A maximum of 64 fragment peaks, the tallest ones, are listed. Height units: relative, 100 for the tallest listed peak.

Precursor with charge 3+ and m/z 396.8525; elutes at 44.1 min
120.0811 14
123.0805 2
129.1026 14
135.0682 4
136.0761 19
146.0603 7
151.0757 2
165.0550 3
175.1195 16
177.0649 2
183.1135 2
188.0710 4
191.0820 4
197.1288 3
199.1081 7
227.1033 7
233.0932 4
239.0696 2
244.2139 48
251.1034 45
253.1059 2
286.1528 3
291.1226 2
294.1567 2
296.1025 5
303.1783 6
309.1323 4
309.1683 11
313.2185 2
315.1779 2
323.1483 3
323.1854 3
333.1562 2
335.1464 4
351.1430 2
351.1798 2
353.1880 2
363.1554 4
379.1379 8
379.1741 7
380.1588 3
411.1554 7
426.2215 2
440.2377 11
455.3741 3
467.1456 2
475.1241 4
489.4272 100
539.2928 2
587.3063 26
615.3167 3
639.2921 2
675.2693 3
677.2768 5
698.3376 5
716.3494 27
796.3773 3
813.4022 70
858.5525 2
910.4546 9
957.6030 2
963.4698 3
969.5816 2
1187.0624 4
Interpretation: DYPPEFHQR (firm)
Molecular formula: C54H73N15O16; Mass error: -0.3 ppm; Cleavages seen: 7 of 8; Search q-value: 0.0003; Protein: YTH domain-containing protein 1 (YTHDC1, Q96MU7); Taxon: Homo sapiens; Order not shown by the fragments: D1-Y2
Ions assigned: 813.40 y6+, 251.10 a2+, 716.35 y5+, 587.31 y4+, 136.08 Imm-Y, 175.12 y1+, 120.08 Imm-F, 440.24 y3+, 910.45 y7+, 227.10 internal PE, 199.11 internal PE-CO, 303.18 y2+, 698.34 y5-H2O+, 796.38 y6-NH3+, 286.15 y2-NH3+, 294.16 y4++, 639.29 internal PEFHQ

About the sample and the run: The sample material stems from Homo sapiens. Sample conditions: material: lung tumor tissue; clinical group: non-small cell lung carcinoma; extract: MHC class I immunoprecipitation (W6/32), eluted peptides. These are peptides measured without any protease digest. Spectra were acquired on orbitrap.